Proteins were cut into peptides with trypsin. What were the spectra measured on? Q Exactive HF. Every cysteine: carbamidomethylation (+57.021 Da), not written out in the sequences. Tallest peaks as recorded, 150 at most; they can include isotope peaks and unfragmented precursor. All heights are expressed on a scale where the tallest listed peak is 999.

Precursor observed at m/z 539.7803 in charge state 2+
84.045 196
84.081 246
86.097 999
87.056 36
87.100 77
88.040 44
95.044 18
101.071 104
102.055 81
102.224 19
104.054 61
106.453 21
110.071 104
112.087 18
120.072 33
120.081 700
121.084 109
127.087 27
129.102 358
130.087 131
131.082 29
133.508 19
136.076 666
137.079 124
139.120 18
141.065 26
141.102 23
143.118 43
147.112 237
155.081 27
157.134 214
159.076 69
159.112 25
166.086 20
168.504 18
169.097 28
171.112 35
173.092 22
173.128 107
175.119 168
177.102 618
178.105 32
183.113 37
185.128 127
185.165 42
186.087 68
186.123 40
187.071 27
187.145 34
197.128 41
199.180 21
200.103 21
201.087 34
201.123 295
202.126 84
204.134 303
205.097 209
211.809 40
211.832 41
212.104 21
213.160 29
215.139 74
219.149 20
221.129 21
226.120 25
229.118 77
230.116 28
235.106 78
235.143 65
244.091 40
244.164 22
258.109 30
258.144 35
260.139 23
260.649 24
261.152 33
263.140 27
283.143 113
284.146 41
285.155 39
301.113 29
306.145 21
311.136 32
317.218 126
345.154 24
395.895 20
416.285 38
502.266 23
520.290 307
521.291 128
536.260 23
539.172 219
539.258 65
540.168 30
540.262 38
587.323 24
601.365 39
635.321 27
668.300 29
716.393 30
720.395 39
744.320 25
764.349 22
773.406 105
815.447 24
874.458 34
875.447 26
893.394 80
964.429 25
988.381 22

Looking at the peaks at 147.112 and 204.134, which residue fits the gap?
The gap comes to 57.022. The residue that fits is glycine (G), residue mass 57.021.

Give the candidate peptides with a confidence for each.
- GFTGDGQVIGK | 99%

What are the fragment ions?
84.045 [Q-NH3 immonium], 84.081 [K-NH3 immonium], 86.097 [L/I immonium], 87.100 [L/I immonium iso1], 88.040 [D immonium], 101.071 [Q immonium], 120.081 [F immonium], 121.084 [F immonium iso1], 129.102 [y1-H2O], 130.087 [y1-NH3], 131.082 [int. TG-CO], 141.065 [int. TG-H2O], 143.118 [int. IG-CO], 147.112 [y1], 159.076 [int. TG], 171.112 [int. IG], 177.102 [a2], 178.105 [a2 iso1], 185.165 [int. VI-CO], 186.087 [int. GQ], 186.123 [y2-H2O], 204.134 [y2], 205.097 [b2], 213.160 [int. VI], 285.155 [int. GQV], 301.113 [int. DGQ], 306.145 [b3], 317.218 [y3], 345.154 [b4-H2O], 416.285 [y4], 502.266 [y10-H2O++], 601.365 [y6], 716.393 [y7], 773.406 [y8], 874.458 [y9], 875.447 [y9 iso1]

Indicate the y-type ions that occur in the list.
y1, y2, y3, y4, y6, y7, y8 and y9.

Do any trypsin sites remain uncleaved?
No, none.